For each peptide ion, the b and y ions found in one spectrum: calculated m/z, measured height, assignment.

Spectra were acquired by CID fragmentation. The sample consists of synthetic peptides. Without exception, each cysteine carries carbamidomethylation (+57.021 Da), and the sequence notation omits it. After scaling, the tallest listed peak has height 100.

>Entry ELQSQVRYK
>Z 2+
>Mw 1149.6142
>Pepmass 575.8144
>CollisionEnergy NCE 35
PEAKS
1. 243.134 = 6 [b2]
2. 310.176 = 18 [y2]
3. 347.206 = 9 [y5^2]
4. 371.193 = 9 [b3]
5. 390.722 = 9 [y6^2]
6. 454.751 = 53 [y7^2]
7. 458.225 = 9 [b4]
8. 466.277 = 56 [y3]
9. 502.762 = 12 [b8^2]
10. 511.293 = 71 [y8^2]
11. 565.346 = 32 [y4]
12. 685.352 = 9 [b6]
13. 693.404 = 26 [y5]
14. 780.436 = 100 [y6]
15. 841.453 = 26 [b7]
16. 908.495 = 32 [y7]
17. 1004.516 = 32 [b8]

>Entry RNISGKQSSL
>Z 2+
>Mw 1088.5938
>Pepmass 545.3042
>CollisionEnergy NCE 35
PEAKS
1. 219.134 = 6 [y2]
2. 264.648 = 1 [b5^2]
3. 271.151 = 7 [b2]
4. 281.663 = 1 [y5^2]
5. 306.166 = 6 [y3]
6. 328.696 = 4 [b6^2]
7. 353.690 = 3 [y7^2]
8. 384.235 = 83 [b3]
9. 392.725 = 23 [b7^2]
10. 410.232 = 3 [y8^2]
11. 434.225 = 12 [y4]
12. 436.241 = 53 [b8^2]
13. 467.254 = 5 [y9^2]
14. 471.267 = 81 [b4]
15. 479.757 = 34 [b9^2]
16. 528.289 = 64 [b5]
17. 562.320 = 5 [y5]
18. 619.341 = 10 [y6]
19. 656.384 = 100 [b6]
20. 706.373 = 14 [y7]
21. 784.442 = 47 [b7]
22. 819.457 = 12 [y8]
23. 871.474 = 5 [b8]
24. 933.500 = 6 [y9]

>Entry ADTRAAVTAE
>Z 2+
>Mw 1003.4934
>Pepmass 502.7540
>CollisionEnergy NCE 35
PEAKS
1. 148.060 = 11 [y1]
2. 187.071 = 2 [b2]
3. 219.098 = 18 [y2]
4. 258.132 = 2 [b5^2]
5. 288.119 = 11 [b3]
6. 320.145 = 41 [y3]
7. 343.185 = 4 [b7^2]
8. 359.198 = 11 [y7^2]
9. 393.709 = 8 [b8^2]
10. 409.722 = 11 [y8^2]
11. 419.214 = 19 [y4]
12. 429.227 = 45 [b9^2]
13. 444.220 = 10 [b4]
14. 467.235 = 6 [y9^2]
15. 490.251 = 23 [y5]
16. 515.257 = 4 [b5]
17. 561.288 = 2 [y6]
18. 586.294 = 23 [b6]
19. 685.363 = 100 [b7]
20. 717.389 = 12 [y7]
21. 786.410 = 44 [b8]
22. 818.437 = 8 [y8]
23. 857.448 = 47 [b9]

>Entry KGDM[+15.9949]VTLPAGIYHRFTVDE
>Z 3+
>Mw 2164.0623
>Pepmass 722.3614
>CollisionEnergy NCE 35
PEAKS
1. 263.087 = 16 [y2]
2. 301.151 = 10 [b3]
3. 362.156 = 6 [y3]
4. 429.723 = 6 [b8^2]
5. 452.220 = 23 [y7^2]
6. 463.203 = 6 [y4]
7. 465.242 = 6 [b9^2]
8. 493.752 = 13 [b10^2]
9. 533.751 = 26 [y8^2]
10. 547.254 = 6 [b5]
11. 550.294 = 10 [b11^2]
12. 590.293 = 16 [y9^2]
13. 610.272 = 13 [y5]
14. 618.804 = 16 [y10^2]
15. 631.826 = 6 [b12^2]
16. 648.302 = 16 [b6]
17. 654.323 = 3 [y11^2]
18. 700.356 = 16 [b13^2]
19. 702.849 = 68 [y12^2]
20. 759.391 = 10 [y13^2]
21. 761.386 = 61 [b7]
22. 766.373 = 52 [y6]
23. 778.406 = 45 [b14^2]
24. 809.915 = 23 [y14^2]
25. 851.940 = 32 [b15^2]
26. 859.449 = 19 [y15^2]
27. 902.464 = 45 [b16^2]
28. 903.432 = 100 [y7]
29. 929.476 = 13 [b9]
30. 932.967 = 26 [y16^2]
31. 951.998 = 55 [b17^2]
32. 986.498 = 71 [b10]
33. 990.480 = 10 [y17^2]
34. 1009.512 = 39 [b18^2]
35. 1018.991 = 87 [y18^2]
36. 1066.495 = 71 [y8]
37. 1099.582 = 39 [b11]
38. 1179.579 = 6 [y9]
39. 1236.601 = 10 [y10]
40. 1262.645 = 16 [b12]
41. 1307.638 = 3 [y11]
42. 1404.691 = 16 [y12]